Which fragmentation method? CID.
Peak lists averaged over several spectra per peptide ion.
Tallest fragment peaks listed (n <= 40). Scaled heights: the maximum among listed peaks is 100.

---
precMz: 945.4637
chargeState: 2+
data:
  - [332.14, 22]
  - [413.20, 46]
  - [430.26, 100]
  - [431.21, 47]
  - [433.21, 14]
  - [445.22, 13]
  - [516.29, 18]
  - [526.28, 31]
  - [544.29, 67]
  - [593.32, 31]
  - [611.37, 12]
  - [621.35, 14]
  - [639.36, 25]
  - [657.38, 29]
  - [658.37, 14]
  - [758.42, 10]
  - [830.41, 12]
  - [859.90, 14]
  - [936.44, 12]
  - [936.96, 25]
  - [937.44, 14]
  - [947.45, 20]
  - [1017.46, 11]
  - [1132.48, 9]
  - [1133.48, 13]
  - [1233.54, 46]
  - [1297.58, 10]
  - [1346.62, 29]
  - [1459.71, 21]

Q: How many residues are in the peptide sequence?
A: It has 16 residues.

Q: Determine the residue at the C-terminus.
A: Lysine, symbol K.

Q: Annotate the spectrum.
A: 430.26 [y4], 593.32 [y5 +Y], 1017.46 [y8 +M[Oxidation]NY], 1132.48 [y9 +D], 1233.54 [y10 +T], 1346.62 [y11 +I], 1459.71 [y12 +I], 830.41 [y14++ +TV], 332.14 [b3 +TET], 431.21 [b4 +V], 544.29 [b5 +I], 657.38 [b6 +I], 758.42 [b7 +T], 1297.58 [b11], 413.20 [b4-H2O], 526.28 [b5-H2O], 639.36 [b6-H2O], 516.29 [a5], 936.44 [p-H2O++], 936.96 [p-NH3++], 658.37 [b6 isotope], 1133.48 [y9 isotope]

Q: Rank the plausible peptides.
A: TETVIITDM[Oxidation]NYYPVSK [confident, 99%]

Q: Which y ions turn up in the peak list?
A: y4, y5, y8, y9, y10, y11, y12 and y14.

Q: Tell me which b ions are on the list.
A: b3, b4, b5, b6, b7 and b11.

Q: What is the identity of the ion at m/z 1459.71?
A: m/z 1459.71 is assigned as y12, that is, the last 12 residues (IITDMNYYPVSK), charge 1+.